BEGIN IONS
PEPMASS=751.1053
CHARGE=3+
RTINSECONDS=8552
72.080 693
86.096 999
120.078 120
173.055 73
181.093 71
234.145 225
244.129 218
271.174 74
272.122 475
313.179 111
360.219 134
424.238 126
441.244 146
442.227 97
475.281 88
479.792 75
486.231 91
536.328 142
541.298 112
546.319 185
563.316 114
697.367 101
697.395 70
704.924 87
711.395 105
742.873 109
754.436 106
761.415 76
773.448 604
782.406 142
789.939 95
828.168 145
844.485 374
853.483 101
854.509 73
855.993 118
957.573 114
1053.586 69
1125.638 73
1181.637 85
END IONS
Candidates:
  DGVIGVGIAATAVGLIAGGIAAAVSK (confident, 99%)
Chemical formula: C100H175N27O31
Calculated monoisotopic mass: 2250.2947 Da
Precursor mass error: -0.3 ppm
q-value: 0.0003
Marked peaks:
  86.096 imm L/I
  72.080 imm V
  773.448 y(9)
  272.122 b(3)
  844.485 y(10)
  234.145 y(2)
  244.129 a(3)
  546.319 y(6)
  855.993 y(20)(2+)
  957.573 y(11)
  541.298 b(6)
  711.395 b(8)
  853.483 b(10)
  442.227 b(5)
  475.281 y(5)
  1181.637 b(14)
  173.055 b(2)

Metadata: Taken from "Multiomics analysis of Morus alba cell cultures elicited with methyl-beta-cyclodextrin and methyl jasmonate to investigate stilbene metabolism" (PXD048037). The biological material was derived from Morus alba. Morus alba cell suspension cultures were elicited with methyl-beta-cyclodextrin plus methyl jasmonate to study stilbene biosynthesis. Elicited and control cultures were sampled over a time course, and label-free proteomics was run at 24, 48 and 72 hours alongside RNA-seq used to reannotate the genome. Conditions of this sample: material: suspension culture cells; extract: total protein, phenol extraction, tryptic digest; treatment: control (unelicited); time: 72 h. The proteins underwent trypsin digestion. Mass spectrometer 6550 iFunnel Q-TOF LC/MS, fragmentation CID.